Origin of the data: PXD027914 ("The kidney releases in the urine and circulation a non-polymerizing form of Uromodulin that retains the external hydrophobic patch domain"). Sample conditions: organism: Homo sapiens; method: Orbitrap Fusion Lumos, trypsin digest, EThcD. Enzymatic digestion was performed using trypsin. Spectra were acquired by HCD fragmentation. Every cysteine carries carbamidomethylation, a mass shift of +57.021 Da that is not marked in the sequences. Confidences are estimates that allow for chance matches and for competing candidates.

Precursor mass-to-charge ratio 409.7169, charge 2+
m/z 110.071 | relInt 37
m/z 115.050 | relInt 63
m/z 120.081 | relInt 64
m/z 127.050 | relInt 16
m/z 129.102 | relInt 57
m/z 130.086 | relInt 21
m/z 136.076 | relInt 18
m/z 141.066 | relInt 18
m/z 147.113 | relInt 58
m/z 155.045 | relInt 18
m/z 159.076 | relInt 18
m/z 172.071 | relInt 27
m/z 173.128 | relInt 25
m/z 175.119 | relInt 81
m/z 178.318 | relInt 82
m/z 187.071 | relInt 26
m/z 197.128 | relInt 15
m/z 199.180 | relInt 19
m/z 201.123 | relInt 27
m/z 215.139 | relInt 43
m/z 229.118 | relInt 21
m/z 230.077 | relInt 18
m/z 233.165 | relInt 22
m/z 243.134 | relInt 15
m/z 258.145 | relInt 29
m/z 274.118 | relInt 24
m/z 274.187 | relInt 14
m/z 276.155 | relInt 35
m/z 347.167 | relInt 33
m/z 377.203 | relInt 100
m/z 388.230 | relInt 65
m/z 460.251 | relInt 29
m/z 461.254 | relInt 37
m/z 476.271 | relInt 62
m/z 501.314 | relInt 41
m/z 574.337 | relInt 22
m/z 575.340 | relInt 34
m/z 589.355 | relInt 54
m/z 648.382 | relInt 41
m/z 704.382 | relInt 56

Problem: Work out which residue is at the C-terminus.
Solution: K, lysine.

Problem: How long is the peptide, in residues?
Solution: Number of residues: 7.

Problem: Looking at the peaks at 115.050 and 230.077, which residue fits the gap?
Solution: The interval measures 115.027 and matches aspartate (D), residue mass 115.027.

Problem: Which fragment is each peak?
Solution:
147.113	y1+
276.155	y2+
377.203	y3+
476.271	y4+
589.355	y5+
704.382	y6+
115.050	b1+
230.077	b2+
129.102	y1-H2O+
130.086	y1-NH3+
258.145	y2-H2O+

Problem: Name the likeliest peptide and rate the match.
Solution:
#1 (carb)-ADLVTEK (prob. 90%)

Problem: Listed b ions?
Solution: b1 and b2.

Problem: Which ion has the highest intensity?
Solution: Identity of m/z 377.203: y3+ - the last 3 residues (TEK), charge 1+.

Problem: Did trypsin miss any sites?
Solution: Zero missed sites.

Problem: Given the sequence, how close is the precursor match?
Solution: +1.3 ppm, based on a calculated m/z of 409.7164.